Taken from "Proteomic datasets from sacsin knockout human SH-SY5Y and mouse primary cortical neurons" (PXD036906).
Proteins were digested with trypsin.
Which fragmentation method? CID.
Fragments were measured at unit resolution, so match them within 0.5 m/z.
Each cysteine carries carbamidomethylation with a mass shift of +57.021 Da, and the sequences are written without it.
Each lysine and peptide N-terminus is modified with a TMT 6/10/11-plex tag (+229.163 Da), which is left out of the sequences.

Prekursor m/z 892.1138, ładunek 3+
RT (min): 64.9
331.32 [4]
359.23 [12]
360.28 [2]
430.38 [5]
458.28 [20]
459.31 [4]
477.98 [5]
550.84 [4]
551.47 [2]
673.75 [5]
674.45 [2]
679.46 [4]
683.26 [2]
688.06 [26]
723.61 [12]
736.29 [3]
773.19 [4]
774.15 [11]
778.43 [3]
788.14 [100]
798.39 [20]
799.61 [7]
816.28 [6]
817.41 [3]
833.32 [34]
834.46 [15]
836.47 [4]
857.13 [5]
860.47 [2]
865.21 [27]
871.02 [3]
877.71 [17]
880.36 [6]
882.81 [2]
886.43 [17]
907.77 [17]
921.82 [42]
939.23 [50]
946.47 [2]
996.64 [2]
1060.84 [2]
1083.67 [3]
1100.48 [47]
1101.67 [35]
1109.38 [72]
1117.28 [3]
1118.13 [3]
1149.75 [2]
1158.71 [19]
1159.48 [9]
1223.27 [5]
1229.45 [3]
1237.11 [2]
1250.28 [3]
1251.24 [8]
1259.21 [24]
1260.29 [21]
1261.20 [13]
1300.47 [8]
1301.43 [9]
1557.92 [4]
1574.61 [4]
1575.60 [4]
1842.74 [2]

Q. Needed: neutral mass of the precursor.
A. The calculation (m/z − 1.00728) × 3 returns 2673.320 Da.

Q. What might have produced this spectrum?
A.
#1 EVPGADRYQEAEPGIPGSTTSQR - 99%

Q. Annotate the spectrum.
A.
736.29 → y7+
833.32 → y8+ +P
946.47 → y9+ +I
1100.48 → y11+ +PG
550.84 → y11++
1229.45 → y12+ +E
1300.47 → y13+ +A
939.23 → y17++
996.64 → y18++ +D
1109.38 → y21++ +PGA
1158.71 → y22++ +V
359.23 → b1+ +E
458.28 → b2+ +V
683.26 → b5+ +PGA
798.39 → b6+ +D
688.06 → b10++
723.61 → b11++ +A
1574.61 → b12+ +E
788.14 → b12++
836.47 → b13++ +P
865.21 → b14++ +G
921.82 → b15++ +I
816.28 → y8-NH3+
430.38 → a2+
886.43 → p-H2O+++
360.28 → b1+ isotope
459.31 → b2+ isotope
817.41 → y8-NH3+ isotope
834.46 → y8+ isotope
1101.67 → y11+ isotope
1575.60 → b12+ isotope

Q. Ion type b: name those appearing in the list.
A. b1, b2, b5, b6, b10, b11, b12, b13, b14 and b15.

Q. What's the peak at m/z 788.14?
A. m/z 788.14 = b12++; the first 12 residues (EVPGADRYQEAE), charge 2+.

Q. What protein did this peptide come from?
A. Splicing regulator ARVCF (Arvcf, P98203), residues 587 to 609.

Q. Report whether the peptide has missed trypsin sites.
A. Cleavage was missed after R7, for a total of 1.